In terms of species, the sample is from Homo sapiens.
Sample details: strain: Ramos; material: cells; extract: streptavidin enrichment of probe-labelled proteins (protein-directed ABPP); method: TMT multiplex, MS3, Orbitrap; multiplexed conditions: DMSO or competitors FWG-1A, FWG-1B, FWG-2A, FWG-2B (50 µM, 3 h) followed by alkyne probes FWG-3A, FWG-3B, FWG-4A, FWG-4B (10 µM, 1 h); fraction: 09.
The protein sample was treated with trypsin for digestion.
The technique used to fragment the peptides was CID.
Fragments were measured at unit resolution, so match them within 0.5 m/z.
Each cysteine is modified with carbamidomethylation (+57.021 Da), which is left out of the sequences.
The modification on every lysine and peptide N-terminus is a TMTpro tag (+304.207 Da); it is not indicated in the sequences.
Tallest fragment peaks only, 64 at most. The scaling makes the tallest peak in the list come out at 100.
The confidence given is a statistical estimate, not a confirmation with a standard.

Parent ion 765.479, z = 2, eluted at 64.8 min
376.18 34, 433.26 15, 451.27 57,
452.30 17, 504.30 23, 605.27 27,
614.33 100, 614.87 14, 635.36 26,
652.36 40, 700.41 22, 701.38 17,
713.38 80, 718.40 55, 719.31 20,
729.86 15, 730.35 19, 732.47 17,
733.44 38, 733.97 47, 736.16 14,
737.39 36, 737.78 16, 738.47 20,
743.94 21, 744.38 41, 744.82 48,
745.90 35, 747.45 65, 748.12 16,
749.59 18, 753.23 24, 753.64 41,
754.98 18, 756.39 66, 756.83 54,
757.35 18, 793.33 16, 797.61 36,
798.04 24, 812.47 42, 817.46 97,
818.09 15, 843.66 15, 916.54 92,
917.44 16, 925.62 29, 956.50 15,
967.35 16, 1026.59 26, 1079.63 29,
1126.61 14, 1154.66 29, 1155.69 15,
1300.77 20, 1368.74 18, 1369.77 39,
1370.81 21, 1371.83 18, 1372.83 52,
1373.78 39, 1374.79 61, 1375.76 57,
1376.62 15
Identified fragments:
376.18 b1
433.26 b2
451.27 y1
452.30 y1 13C
504.30 b3
605.27 b4
614.33 y2
700.41 b5-H2O
713.38 y3
718.40 b5
719.31 b5 13C
756.39 parent-H2O²⁺
812.47 y4
817.46 b6
916.54 b7
917.44 b7 13C
925.62 y5
1026.59 y6
1079.63 b8
1154.66 y8
1155.69 y8 13C
Best hit: AGATLVVYK
Estimated confidence: 0.99
Mods: only the fixed ones
Share of listed intensity explained: 43%
Bonds covered: 8 of 8
Taxon: Homo sapiens